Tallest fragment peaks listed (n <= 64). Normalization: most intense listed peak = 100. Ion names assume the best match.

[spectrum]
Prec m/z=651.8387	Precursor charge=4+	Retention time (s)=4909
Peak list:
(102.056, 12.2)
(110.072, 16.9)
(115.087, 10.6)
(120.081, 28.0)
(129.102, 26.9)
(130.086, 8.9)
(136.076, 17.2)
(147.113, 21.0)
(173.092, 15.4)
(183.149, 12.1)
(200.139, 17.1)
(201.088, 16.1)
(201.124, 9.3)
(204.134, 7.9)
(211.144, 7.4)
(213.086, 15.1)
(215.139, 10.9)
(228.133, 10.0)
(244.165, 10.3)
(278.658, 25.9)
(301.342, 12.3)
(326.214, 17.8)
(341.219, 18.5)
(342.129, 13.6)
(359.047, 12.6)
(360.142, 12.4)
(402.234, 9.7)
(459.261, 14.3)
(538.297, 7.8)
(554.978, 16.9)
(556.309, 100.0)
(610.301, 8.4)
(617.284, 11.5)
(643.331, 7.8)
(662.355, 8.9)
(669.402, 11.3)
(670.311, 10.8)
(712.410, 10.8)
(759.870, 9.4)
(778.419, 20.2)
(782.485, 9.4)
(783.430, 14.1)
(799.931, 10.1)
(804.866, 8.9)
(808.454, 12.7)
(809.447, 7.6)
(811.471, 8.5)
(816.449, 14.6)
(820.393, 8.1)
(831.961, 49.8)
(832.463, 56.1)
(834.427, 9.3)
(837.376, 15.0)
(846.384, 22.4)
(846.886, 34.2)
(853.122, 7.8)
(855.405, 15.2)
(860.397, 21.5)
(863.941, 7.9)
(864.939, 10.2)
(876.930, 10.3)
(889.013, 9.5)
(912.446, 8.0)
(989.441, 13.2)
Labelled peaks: y1 (147.113); y2 (204.134); y4 (402.234); y5 (459.261); y6 (556.309); y6(2+) (278.658); y7 (669.402); y8 (782.485); b3 (360.142); b14(2+) (804.866); y1-18 (129.102); y1-17 (130.086); y6-18 (538.297); b2-18 (213.086); b3-18 (342.129); b15-18(2+) (846.384); b15-17(2+) (846.886); a1 (102.056); immonium H (110.072); immonium Y (136.076)
Plausible peptides:
1. ETEVPDSHIHSYVNTLLIPGPTGK: high
Modified residues: none; Matched intensity: 39%; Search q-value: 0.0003; Protein's organism: Mus musculus; Observed mass: 2603.326 Da; Residues whose order the peaks leave open: E1-E3, V4-N14, T15-L16, P21-T22

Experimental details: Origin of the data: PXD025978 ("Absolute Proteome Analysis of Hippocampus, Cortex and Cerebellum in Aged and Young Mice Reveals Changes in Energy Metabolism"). The sample material stems from Mus musculus. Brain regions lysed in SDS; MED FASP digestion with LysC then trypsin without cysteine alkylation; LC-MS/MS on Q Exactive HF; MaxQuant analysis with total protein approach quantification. Sample conditions: strain: C57BL/10J; extract: SDS lysate, MED FASP LysC and trypsin digest. For digestion, trypsin was used. Mass spectrometer Q Exactive HF, fragmentation HCD.